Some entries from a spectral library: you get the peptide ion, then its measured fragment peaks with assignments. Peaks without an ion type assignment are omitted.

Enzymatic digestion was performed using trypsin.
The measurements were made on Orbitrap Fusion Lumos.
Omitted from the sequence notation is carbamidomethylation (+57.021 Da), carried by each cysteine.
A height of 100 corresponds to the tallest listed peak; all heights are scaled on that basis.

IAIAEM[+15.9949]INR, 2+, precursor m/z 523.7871
157.134 42 a2
175.119 13 y1
185.129 58 b2
200.140 3 internal IN-CO
228.134 6 internal IN
272.135 4 y2-NH3
289.162 6 y2
298.213 8 b3
348.122 3 internal AEM[+15.9949]
402.247 4 y3
485.282 10 y4-CH4SO
549.285 15 y4
614.327 23 y5-CH4SO
660.315 5 y5-H2O
678.325 42 y5
685.363 82 y6-CH4SO
749.361 100 y6
758.418 6 b7
798.447 55 y7-CH4SO
844.430 5 y7-H2O
862.445 54 y7
869.483 28 y8-CH4SO
933.480 45 y8
Confidence: 99%

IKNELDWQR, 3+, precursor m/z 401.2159
158.092 20 y1-NH3
175.119 68 y1
242.186 6 b2
286.150 22 y2-NH3
303.178 40 y2
356.230 6 b3
372.188 6 internal KNE
457.277 13 a4
468.246 6 b4-NH3
485.272 12 b4
489.256 100 y3
586.277 6 y4-H2O
587.260 6 y4-NH3
604.286 74 y4
717.365 10 y5
846.407 10 y6
943.431 6 y7-NH3
960.452 20 y7
Confidence: 99%

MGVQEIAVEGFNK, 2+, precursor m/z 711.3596
129.102 67 y1-H2O
130.086 24 y1-NH3
143.118 34 internal AV-CO
147.112 35 y1
171.112 35 internal AV
185.128 15 internal IA
189.069 81 b2
205.097 29 internal GF
215.139 16 internal EI-CO
228.135 29 internal VQ
240.097 13 internal QE-H2O
243.135 14 internal EI
258.108 47 internal QE
261.156 51 y2
285.156 23 internal GVQ
288.136 36 b3
408.222 19 y3
414.197 14 internal GVQE
465.245 91 y4
517.242 17 a5
545.234 15 b5
558.786 18 y10-H2O 2+
576.281 26 y5-H2O
594.286 100 y5
693.352 65 y6
764.391 97 y7
877.475 61 y8
1006.516 83 y9
1117.555 32 y10-NH3
1134.563 21 y10
Confidence: 99%